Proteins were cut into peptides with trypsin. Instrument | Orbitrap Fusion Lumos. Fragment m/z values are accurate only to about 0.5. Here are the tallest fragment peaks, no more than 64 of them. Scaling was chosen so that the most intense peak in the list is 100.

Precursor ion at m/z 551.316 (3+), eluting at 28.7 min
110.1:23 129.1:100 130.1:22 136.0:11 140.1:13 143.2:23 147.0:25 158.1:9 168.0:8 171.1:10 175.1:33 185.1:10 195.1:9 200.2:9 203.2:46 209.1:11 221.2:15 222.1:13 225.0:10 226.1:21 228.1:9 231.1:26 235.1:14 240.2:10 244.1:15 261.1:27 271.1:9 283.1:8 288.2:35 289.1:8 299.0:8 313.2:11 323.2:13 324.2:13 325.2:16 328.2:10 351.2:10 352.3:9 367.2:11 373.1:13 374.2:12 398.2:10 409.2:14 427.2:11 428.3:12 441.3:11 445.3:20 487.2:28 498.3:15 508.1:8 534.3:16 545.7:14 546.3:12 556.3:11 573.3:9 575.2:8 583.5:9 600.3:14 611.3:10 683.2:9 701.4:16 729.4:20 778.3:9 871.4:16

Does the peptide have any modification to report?
No modifications to list.

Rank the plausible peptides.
{"RARPQGEKELAQLR": 0.99}

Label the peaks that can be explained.
129.1 [a1], 288.2 [y2], 175.1 [y1], 487.2 [y4], 729.4 [y6], 600.3 [y5], 367.2 [b3-NH3], 398.2 [b7^2 or y3-H2O], 271.1 [y2-NH3], 228.1 [b2], 200.2 [a2], 583.5 [b10^2]

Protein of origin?
Oligopeptidase A (prlC, P27298), residues 304 to 317.

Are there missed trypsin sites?
2 in total, after R1 and K8.

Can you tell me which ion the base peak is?
For m/z 129.1, the assignment is a1: the first residue (R), charge 1+, minus CO.

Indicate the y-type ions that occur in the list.
y1, y2, y4, y5 and y6.